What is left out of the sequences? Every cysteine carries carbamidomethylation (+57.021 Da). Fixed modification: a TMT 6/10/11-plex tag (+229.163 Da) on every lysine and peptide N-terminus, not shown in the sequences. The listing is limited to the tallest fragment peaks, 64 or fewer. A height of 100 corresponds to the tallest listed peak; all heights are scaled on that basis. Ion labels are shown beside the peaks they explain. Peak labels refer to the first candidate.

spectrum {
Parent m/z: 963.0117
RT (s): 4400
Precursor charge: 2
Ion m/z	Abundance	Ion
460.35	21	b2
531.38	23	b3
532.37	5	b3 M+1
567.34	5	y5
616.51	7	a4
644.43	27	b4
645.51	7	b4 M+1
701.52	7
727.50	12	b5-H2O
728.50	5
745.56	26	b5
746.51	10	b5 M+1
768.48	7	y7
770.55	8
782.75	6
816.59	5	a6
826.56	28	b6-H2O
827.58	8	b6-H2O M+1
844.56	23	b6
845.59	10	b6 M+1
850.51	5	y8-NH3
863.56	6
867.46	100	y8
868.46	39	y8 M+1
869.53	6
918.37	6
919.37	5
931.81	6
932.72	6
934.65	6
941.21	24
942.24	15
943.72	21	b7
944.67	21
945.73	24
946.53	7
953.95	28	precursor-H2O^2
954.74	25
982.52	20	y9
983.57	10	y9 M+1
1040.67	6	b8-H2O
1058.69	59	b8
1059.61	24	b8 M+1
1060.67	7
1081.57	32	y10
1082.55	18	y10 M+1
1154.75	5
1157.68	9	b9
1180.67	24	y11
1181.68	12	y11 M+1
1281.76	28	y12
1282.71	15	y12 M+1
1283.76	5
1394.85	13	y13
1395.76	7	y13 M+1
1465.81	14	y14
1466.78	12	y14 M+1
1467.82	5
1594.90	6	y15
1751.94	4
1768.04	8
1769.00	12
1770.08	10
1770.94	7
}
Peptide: TEALTVVDVNSGSFTR
How sure: 0.99
PTMs: only the fixed ones
Chemical formula: C80[13C]4H138N21[15N]O29
Theoretical neutral mass: 1924.0105 Da
Mass error: -0.8 ppm
Intensity explained: 75%
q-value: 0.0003
Measured neutral mass: 1924.009 Da
Order not fixed by the main ion series: N10-S11, G12-R16

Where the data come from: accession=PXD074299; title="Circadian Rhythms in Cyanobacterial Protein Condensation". The sample originates from Synechococcus elongatus PCC 7942 = FACHB-805. Conditions of this sample: strain: PCC 7942; time: dawn; extract: insoluble pellet fraction. The protein sample was treated with trypsin for digestion. Fragmentation was carried out by CID, with Orbitrap Fusion Lumos as the instrument. The fragment scans are low resolution (about ±0.5 m/z).